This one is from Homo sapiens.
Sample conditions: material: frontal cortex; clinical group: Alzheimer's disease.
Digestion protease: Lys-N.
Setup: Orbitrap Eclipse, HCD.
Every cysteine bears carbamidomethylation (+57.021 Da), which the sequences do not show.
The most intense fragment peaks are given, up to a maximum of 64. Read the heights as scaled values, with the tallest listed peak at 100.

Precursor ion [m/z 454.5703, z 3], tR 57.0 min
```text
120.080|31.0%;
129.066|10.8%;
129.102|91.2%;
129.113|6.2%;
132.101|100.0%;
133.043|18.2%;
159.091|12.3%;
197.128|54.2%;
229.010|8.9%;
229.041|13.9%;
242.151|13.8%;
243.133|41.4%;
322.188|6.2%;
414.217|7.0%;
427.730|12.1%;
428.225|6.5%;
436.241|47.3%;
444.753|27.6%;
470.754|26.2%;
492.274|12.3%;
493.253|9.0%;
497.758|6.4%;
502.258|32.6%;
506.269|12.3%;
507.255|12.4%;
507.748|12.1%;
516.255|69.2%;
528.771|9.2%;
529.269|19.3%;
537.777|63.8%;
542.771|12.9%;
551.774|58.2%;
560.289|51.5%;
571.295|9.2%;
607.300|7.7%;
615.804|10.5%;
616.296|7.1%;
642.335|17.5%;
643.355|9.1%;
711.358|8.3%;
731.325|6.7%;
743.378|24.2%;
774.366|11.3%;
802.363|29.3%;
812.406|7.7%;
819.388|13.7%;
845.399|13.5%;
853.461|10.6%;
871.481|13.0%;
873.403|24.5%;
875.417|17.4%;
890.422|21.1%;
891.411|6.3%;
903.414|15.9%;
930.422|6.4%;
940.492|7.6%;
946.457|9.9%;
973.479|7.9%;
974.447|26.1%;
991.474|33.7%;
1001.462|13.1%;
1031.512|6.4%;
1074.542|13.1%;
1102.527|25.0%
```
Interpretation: KTAWRLDCAQL, 0.99
Modified residues: only the fixed ones; Elemental formula: C59H96N18O17S; Backbone bonds with an ion: 5 of 10; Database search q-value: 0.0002; Precursor neutral mass: 1360.689 Da
Assigned peaks:
```text
120.080|31.0% <unknown>;
129.066|10.8% <unknown>;
129.102|91.2% <unknown>;
129.113|6.2% <immonium R>;
132.101|100.0% <y1+>;
133.043|18.2% <immonium C(cam)>;
159.091|12.3% <immonium W>;
197.128|54.2% <unknown>;
229.010|8.9% <unknown>;
229.041|13.9% <unknown>;
242.151|13.8% <y2-H2O+>;
243.133|41.4% <y2-NH3+>;
322.188|6.2% <b5++>;
414.217|7.0% <unknown>;
427.730|12.1% <b7-NH3++>;
428.225|6.5% <unknown>;
436.241|47.3% <b7++>;
444.753|27.6% <unknown>;
470.754|26.2% <unknown>;
492.274|12.3% <unknown>;
493.253|9.0% <unknown>;
497.758|6.4% <unknown>;
502.258|32.6% <unknown>;
506.269|12.3% <unknown>;
507.255|12.4% <b8-H2O++>;
507.748|12.1% <b8-NH3++>;
516.255|69.2% <b8++>;
528.771|9.2% <unknown>;
529.269|19.3% <unknown>;
537.777|63.8% <unknown>;
542.771|12.9% <b9-H2O++>;
551.774|58.2% <b9++>;
560.289|51.5% <unknown>;
571.295|9.2% <WRLD internal>;
607.300|7.7% <b10-NH3++>;
615.804|10.5% <b10++>;
616.296|7.1% <unknown>;
642.335|17.5% <unknown>;
643.355|9.1% <b5+>;
711.358|8.3% <unknown>;
731.325|6.7% <unknown>;
743.378|24.2% <unknown>;
774.366|11.3% <unknown>;
802.363|29.3% <unknown>;
812.406|7.7% <unknown>;
819.388|13.7% <unknown>;
845.399|13.5% <unknown>;
853.461|10.6% <b7-H2O+>;
871.481|13.0% <b7+>;
873.403|24.5% <unknown>;
875.417|17.4% <unknown>;
890.422|21.1% <unknown>;
891.411|6.3% <unknown>;
903.414|15.9% <unknown>;
930.422|6.4% <unknown>;
940.492|7.6% <unknown>;
946.457|9.9% <unknown>;
973.479|7.9% <unknown>;
974.447|26.1% <unknown>;
991.474|33.7% <unknown>;
1001.462|13.1% <unknown>;
1031.512|6.4% <b8+>;
1074.542|13.1% <a9+>;
1102.527|25.0% <b9+>
```